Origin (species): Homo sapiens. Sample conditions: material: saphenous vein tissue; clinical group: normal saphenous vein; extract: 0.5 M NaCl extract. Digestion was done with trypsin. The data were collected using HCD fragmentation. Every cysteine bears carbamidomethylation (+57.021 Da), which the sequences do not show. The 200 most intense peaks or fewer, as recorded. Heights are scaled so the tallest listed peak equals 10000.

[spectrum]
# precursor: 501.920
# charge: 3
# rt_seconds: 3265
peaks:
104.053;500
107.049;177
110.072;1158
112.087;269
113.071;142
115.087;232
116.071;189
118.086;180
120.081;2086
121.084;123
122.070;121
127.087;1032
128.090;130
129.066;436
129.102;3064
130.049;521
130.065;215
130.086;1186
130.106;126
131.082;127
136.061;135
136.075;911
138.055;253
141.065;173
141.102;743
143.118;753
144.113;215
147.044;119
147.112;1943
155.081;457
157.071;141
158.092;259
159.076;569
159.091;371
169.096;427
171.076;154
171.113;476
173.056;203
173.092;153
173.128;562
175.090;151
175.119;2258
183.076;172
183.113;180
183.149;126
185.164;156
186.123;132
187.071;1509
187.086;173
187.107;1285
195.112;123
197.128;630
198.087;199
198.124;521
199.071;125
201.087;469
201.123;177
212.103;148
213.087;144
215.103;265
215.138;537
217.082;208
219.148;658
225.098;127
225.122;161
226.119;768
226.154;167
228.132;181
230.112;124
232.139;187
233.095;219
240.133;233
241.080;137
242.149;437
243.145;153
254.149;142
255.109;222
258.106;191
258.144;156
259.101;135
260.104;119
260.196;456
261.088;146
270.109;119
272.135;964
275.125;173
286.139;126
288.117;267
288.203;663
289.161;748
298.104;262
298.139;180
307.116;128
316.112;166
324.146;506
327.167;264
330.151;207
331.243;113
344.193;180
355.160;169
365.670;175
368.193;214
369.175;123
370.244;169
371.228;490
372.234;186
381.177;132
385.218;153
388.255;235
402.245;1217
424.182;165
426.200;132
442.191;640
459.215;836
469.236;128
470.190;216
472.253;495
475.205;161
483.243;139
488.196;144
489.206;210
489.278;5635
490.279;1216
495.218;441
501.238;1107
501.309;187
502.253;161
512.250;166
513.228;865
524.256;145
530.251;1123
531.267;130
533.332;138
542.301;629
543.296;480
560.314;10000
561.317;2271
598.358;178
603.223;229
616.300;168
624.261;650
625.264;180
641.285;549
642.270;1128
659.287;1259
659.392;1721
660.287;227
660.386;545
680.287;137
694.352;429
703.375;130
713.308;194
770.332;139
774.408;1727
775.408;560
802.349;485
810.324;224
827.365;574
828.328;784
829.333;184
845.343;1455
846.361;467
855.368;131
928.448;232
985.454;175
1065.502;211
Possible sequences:
#1 [Carbamyl]-KATDAEADVASLNR [almost certain]
Mods: carbamylation on the N-terminus | Formula: C60H102N20O25 | Monoisotopic mass: 1502.7325 Da | Share of listed intensity explained: 54% | Backbone bonds with an ion: 11 of 13
Peak annotations:
mz,ion
112.087,Imm-R-NH3
113.071,b2-H2O^2
131.082,int. AS-CO
141.065,int. AS-H2O
143.118,int. VA-CO
144.113,a1
155.081,int. AT-H2O
158.092,y1-NH3
159.076,int. AS
171.113,int. VA
173.092,int. AT
173.128,int. SL-CO
175.119,y1
183.076,int. AE-H2O
183.113,int. SL-H2O
187.071,int. DA
187.107,int. DV-CO
199.071,int. TD-H2O
201.087,int. AE
201.123,int. SL
215.103,int. DV
217.082,int. TD
226.119,b2-NH3
228.132,int. LN
230.112,b4^2
240.133,int. VAS-H2O
243.145,b2
258.144,int. VAS
270.109,int. ATD-H2O
272.135,y2-NH3
286.139,int. ADV
288.117,int. ATD
289.161,y2
298.104,int. DAE-H2O
316.112,int. DAE
327.167,b3-NH3
330.151,b6^2
344.193,b3
365.670,b7^2
371.228,int. VASL
372.234,int. VASL M+1
385.218,y3-NH3
402.245,y3
442.191,b4-NH3
459.215,b4
472.253,y4-NH3
489.278,y4
490.279,y4 M+1
512.250,b5-H2O
513.228,b5-NH3
530.251,b5
542.301,y5-H2O
560.314,y5
561.317,y5 M+1
641.285,b6-H2O
642.270,b6-NH3
713.308,b7-NH3
774.408,y7
775.408,y7 M+1
828.328,b8-NH3
829.333,b8-NH3 M+1